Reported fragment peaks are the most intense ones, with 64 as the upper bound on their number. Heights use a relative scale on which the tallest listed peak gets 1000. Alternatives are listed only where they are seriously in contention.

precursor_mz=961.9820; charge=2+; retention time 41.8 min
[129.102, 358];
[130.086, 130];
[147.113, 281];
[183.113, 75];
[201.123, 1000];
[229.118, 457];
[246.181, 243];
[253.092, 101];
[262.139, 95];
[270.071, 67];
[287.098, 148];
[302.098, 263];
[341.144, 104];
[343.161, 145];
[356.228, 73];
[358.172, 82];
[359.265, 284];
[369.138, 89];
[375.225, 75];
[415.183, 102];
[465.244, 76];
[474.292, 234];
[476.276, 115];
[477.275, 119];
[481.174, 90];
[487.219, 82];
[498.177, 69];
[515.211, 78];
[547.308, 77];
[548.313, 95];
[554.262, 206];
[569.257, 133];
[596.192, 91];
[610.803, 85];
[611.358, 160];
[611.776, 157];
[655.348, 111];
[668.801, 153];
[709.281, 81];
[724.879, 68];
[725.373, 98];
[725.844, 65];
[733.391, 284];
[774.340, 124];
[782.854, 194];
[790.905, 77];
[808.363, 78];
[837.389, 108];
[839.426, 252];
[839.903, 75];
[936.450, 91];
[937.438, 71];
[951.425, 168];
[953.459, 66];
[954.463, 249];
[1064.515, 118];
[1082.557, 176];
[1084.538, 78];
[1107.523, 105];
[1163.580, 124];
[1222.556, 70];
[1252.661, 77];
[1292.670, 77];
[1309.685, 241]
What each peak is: {"y1+ +K": 147.113, "y2+ +V": 246.181, "y3+ +L": 359.265, "y4+ +D": 474.292, "y8+": 954.463, "y9+ +K": 1082.557, "y11+ +GL": 1252.661, "y12+ +G": 1309.685, "y12++": 655.348, "y14++ +GV": 733.391, "y15++ +N[Deamidated]": 790.905, "b2+ +DL": 229.118, "b3+ +N": 343.161, "b5+ +N[Deamidated]G": 515.211, "b15++": 782.854, "y1-H2O+": 129.102, "y1-NH3+": 130.086, "y8-H2O+": 936.450, "y8-NH3+": 937.438, "y14-NH3++": 724.879, "b5-NH3+": 498.177, "b15-NH3++": 774.340, "a2+": 201.123, "precursor-NH3++": 953.459, "internal HD": 253.092, "internal NN[Deamidated]G": 287.098, "internal GGLK": 356.228, "internal KDN": 358.172, "internal HDLV": 465.244, "internal DNNH": 481.174}
Candidate sequences:
1) DLNN[Deamidated]GVGGLKDNNHDLVK [98%]
Chemical formula: C80H131N25O30 | Calculated monoisotopic mass: 1921.9494 Da | Precursor error: +0.0 ppm | Explained intensity: 60% | Bond coverage: 12 of 17 | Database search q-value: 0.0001

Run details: The study covers Candida albicans and Proteus mirabilis HI4320. Recorded for this sample: strain: HI4320; medium: KBM cell culture medium; treatment: none (unconditioned medium); time: 5 h. The protease used was trypsin. Measured on Q Exactive HF.